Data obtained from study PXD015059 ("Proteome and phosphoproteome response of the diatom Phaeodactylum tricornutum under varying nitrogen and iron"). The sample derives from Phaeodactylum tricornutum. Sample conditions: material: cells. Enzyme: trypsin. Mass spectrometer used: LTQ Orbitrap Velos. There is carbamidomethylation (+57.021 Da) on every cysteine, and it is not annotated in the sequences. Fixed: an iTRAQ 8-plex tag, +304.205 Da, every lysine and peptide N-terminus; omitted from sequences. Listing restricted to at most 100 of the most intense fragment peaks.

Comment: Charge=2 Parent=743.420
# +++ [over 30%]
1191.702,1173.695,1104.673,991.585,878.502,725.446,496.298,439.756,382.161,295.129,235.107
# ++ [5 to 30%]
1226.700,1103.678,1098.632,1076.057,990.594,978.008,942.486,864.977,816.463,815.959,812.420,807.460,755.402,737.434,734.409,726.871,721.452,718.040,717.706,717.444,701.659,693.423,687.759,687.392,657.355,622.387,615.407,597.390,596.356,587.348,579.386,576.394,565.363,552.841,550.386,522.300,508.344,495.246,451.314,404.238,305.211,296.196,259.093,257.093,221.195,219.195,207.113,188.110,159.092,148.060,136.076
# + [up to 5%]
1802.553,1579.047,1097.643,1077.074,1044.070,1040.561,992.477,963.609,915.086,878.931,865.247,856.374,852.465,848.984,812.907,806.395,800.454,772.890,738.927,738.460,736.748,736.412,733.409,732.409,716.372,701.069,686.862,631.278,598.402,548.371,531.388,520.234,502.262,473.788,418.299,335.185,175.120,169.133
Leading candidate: FIQNALISFE, probability 99%
Modified residues: only the fixed ones
Elemental formula: C63[13C]7H108N15[15N]O19
Calculated monoisotopic mass: 1484.8182 Da
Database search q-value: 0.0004
Protein match: Uncharacterized protein (PHATRDRAFT_47715, B7G4M8)
Protein positions: 157-166
Species: Phaeodactylum tricornutum
Neutral mass: 1484.825 Da
Labelled peaks: {"148.060": "y1 +E", "295.129": "y2 +F", "382.161": "y3 +S", "495.246": "y4 +I", "565.363": "b2 +FI", "693.423": "b3 +Q", "807.460": "b4 +N", "878.502": "b5 +A", "991.585": "b6 +L", "1104.673": "b7 +I", "1191.702": "b8 +S", "1173.695": "b8-18", "734.409": "parent-18(2+)", "305.211": "cleaved tag"}